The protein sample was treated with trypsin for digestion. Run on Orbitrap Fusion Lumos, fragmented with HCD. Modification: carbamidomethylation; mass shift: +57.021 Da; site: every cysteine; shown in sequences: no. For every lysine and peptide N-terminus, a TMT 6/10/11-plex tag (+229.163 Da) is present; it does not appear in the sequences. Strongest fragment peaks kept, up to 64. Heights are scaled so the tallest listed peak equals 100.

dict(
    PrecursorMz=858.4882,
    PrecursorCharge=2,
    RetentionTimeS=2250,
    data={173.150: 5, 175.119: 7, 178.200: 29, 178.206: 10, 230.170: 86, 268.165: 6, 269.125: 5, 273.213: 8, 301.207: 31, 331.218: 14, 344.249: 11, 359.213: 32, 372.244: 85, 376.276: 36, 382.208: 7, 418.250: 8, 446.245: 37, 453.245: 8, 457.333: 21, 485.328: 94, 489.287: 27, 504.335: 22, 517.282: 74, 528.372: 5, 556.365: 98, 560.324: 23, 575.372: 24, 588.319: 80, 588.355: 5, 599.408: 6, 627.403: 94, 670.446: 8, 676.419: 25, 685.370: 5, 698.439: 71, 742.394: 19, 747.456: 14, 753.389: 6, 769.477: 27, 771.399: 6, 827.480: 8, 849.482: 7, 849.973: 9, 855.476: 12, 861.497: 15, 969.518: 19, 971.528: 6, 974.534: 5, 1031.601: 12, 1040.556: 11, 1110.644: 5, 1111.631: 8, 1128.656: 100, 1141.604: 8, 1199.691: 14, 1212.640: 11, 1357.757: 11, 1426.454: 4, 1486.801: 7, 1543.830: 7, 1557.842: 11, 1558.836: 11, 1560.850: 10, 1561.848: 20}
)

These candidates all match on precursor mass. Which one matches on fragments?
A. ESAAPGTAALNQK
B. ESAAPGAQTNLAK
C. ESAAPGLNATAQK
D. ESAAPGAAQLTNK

ESAAPGLNATAQK, candidate C. Per candidate, the matched b and y ions number 13 for A, 11 for B, 21 for C and 11 for D.

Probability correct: 99%
Labelled peaks:
- 376.276: y1
- 504.335: y2
- 575.372: y3
- 676.419: y4
- 747.456: y5
- 861.497: y6
- 1031.601: y8
- 1128.656: y9
- 1199.691: y10
- 1357.757: y12
- 359.213: b1
- 446.245: b2
- 517.282: b3
- 588.319: b4
- 685.370: b5
- 742.394: b6
- 855.476: b7
- 969.518: b8
- 1040.556: b9
- 1141.604: b10
- 1212.640: b11
- 1110.644: y9-H2O
- 1111.631: y9-NH3
- 331.218: a1
- 418.250: a2
- 489.287: a3
- 560.324: a4
- 827.480: a7
- 849.482: prec-H2O++
- 849.973: prec-NH3++
- 268.165: internal PGL
- 382.208: internal PGLN
- 453.245: internal PGLNA
- 230.170: tag ion